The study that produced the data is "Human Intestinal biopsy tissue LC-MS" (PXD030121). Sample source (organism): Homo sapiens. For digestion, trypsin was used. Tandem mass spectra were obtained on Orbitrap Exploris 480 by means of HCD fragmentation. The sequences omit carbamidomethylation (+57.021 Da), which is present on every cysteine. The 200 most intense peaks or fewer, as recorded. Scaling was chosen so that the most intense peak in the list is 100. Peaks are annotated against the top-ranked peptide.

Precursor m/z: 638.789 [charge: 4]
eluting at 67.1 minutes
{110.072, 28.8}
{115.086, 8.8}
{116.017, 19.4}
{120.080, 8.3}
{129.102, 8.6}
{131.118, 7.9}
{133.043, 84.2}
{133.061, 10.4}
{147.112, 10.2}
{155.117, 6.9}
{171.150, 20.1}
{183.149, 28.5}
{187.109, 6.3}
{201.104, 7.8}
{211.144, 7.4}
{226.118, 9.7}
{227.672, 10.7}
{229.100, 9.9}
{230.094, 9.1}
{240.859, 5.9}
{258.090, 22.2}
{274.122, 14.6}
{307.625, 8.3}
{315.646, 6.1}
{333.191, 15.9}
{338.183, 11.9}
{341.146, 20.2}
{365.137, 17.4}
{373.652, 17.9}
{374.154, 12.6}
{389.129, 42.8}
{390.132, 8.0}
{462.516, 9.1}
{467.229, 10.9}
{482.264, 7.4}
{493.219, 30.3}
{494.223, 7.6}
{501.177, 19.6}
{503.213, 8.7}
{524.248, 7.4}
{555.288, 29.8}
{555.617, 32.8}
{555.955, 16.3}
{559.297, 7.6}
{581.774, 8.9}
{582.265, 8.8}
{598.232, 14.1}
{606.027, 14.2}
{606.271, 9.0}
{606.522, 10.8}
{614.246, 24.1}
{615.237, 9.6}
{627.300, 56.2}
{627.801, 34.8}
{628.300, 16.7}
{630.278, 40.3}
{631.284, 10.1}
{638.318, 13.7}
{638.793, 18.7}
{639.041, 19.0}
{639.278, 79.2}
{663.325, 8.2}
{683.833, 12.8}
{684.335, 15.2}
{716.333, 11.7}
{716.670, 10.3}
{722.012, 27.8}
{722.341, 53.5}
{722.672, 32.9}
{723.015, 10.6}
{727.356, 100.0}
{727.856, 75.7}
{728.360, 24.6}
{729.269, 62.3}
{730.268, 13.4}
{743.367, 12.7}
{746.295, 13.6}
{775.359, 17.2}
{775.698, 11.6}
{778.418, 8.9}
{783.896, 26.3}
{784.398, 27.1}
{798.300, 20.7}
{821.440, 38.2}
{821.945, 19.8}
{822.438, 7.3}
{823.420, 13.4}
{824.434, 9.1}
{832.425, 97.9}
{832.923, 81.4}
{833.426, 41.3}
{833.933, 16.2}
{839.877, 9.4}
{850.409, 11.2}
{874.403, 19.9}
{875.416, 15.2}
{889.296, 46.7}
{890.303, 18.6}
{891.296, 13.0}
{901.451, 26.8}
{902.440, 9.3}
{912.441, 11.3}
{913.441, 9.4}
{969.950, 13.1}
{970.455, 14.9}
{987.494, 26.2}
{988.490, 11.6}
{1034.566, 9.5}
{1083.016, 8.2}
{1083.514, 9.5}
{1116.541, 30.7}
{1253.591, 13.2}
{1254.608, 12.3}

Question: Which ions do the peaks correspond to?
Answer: 147.112 y1 +K, 333.191 y2 +W, 493.219 y3 +C, 630.278 y4 +H, 315.646 y4^2+, 743.367 y5 +I, 874.403 y6 +M, 987.494 y7 +L, 1116.541 y8 +E, 1253.591 y9 +H, 627.300 y9^2+, 683.833 y10^2+ +L, 727.356 y11^2+ +S, 783.896 y12^2+ +I, 832.425 y13^2+ +P, 555.288 y13^3+, 912.441 y14^2+ +C, 969.950 y15^2+ +D, 722.012 y17^3+ +PQ, 775.359 y18^3+ +C, 606.027 y19^4+ +P, 229.100 b2 +MP, 389.129 b3 +C, 614.246 b5 +PQ, 729.269 b6 +D, 889.296 b7 +C, 839.877 b14^2+, 129.102 y1-H2O, 823.420 y13-H2O^2+, 201.104 a2, 638.793 parent^4+, 183.149 PI-CO internal, 211.144 PI internal, 226.118 PQ internal, 230.094 PC-CO internal, 258.090 PC internal, 338.183 SLH internal, 341.146 PQD internal, 501.177 CPQD internal, 598.232 PCPQD internal, 110.072 imm H, 133.043 imm C(cam), 390.132 b3 13C, 494.223 y3 13C, 555.617 y13^3+ 13C, 555.955 y13^3+ 13C2, 627.801 y9^2+ 13C, 628.300 y9^2+ 13C2, 631.284 y4 13C, 639.041 parent^4+ 13C, 684.335 y10^2+ 13C, 722.341 y17^3+ 13C, 722.672 y17^3+ 13C2, 727.856 y11^2+ 13C, 728.360 y11^2+ 13C2, 730.268 b6 13C, 775.698 y18^3+ 13C, 784.398 y12^2+ 13C, 832.923 y13^2+ 13C, 833.426 y13^2+ 13C2, 833.933 y13^2+ 13C3, 890.303 b7 13C, 970.455 y15^2+ 13C, 988.490 y7 13C

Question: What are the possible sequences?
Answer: MPCPQDCPISLHELMIHCWK (fairly high, 95%) or PMCPQDCPISLHELMIHCWK (very low, 5%)
These differ by one swap of neighbours.